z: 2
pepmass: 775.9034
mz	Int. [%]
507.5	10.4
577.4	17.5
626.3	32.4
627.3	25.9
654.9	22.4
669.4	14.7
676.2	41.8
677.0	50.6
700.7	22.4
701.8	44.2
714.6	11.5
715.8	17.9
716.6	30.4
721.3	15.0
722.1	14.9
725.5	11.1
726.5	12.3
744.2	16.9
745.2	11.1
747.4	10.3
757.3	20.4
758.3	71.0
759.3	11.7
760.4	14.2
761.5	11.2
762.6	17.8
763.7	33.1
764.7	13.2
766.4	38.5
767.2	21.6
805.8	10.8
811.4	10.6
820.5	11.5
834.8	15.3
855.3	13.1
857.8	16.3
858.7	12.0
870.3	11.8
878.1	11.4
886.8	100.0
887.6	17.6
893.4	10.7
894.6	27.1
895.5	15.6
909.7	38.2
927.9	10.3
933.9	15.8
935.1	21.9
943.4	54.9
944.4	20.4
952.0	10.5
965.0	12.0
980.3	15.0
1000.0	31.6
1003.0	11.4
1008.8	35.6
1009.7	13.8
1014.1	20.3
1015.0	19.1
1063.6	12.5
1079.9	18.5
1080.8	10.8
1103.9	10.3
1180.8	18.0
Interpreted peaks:
- y5, 577.4
- y7, 762.6
- y8, 909.7
- y9, 1008.8
- y10, 1079.9
- y11, 1180.8
- y9 13C, 1009.7
- y10 13C, 1080.8
Top candidate: ELQTAVM(ox)NAFAALR [99%]
Modified residues: oxidation on M7 | Chemical formula: C67H111N19O21S | Calculated monoisotopic mass: 1549.7923 Da | Explained intensity: 12% | Bond coverage: 6 of 13 | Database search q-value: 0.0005 | Residues whose order the peaks leave open: E1-Q3, N8-A9, F10-R14

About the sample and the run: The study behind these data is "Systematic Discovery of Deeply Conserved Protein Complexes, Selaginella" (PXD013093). Source species: Selaginella moellendorffii. Conditions of this sample: run type: fraction series; material: green tissue; extract: native protein extract, size exclusion chromatography; fraction: SEC fraction 23. Enzyme: trypsin. Instrument of acquisition: Orbitrap Fusion Lumos. Fragment masses are of low resolution, good to about 0.5 m/z.